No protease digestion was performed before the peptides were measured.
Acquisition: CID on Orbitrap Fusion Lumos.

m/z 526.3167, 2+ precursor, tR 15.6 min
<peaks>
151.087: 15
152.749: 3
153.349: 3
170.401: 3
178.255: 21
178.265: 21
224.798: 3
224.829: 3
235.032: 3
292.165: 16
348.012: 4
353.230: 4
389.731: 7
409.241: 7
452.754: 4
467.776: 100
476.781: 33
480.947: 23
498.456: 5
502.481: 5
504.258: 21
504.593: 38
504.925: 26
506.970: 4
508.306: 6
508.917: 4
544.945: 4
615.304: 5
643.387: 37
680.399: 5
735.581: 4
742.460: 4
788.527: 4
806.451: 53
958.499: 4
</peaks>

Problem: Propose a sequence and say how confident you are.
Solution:
1. RSKTAVYKV 99%

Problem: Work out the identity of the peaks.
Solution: 292.165 -> int YK; 409.241 -> y(3); 467.776 -> b(8)++; 508.306 -> y(4); 643.387 -> b(6); 680.399 -> y(6); 806.451 -> b(7)

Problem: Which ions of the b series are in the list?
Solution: b6, b7 and b8.

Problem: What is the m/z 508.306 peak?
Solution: For m/z 508.306, the assignment is y(4): the last 4 residues (VYKV), charge 1+.